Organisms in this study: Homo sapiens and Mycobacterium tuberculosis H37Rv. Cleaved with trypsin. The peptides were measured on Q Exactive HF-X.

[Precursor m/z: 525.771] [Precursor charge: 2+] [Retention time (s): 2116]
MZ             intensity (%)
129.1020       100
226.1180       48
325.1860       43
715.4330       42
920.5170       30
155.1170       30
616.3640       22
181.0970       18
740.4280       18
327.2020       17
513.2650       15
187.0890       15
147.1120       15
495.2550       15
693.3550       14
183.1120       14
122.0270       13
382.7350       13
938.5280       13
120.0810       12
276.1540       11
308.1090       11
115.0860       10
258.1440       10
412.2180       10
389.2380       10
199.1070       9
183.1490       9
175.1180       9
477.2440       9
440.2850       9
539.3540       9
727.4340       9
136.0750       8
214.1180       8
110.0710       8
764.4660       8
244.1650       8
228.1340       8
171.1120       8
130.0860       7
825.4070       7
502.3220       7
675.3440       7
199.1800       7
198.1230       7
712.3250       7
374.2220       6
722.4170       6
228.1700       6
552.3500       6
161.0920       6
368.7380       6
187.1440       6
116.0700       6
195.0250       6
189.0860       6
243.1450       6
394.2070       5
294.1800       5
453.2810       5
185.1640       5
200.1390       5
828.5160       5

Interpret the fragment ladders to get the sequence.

The precursor at m/z 525.771 with charge 2+ has a neutral mass of 1049.527 Da.

Stepping through the y ions from the C-terminus, beginning from water plus a proton (19.018):
y1 147.1120: +128.0942 = K
y2 276.1540: +129.0420 = E
y3 389.2380: +113.0840 = L/I
y4 502.3220: +113.0840 = L/I
y5 616.3640: +114.0420 = N
y6 715.4330: +99.0690 = V
y7 828.5160: +113.0830 = L/I
From the end of the y ladder to the whole peptide (MH+): 222.02 = C(+119.00)

The assignment is C(cys)LVNLIEK, and calculation gives its mass as 1049.525 Da. Telling L from I takes more than these masses.

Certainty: very likely, 90%
Peaks accounted for: 129.1020 [y(1)-H2O]; 130.0860 [y(1)-NH3]; 147.1120 [y(1)]; 195.0250 [a(1)]; 258.1440 [y(2)-H2O]; 276.1540 [y(2)]; 308.1090 [a(2)]; 389.2380 [y(3)]; 502.3220 [y(4)]; 616.3640 [y(5)]; 715.4330 [y(6)]; 828.5160 [y(7)]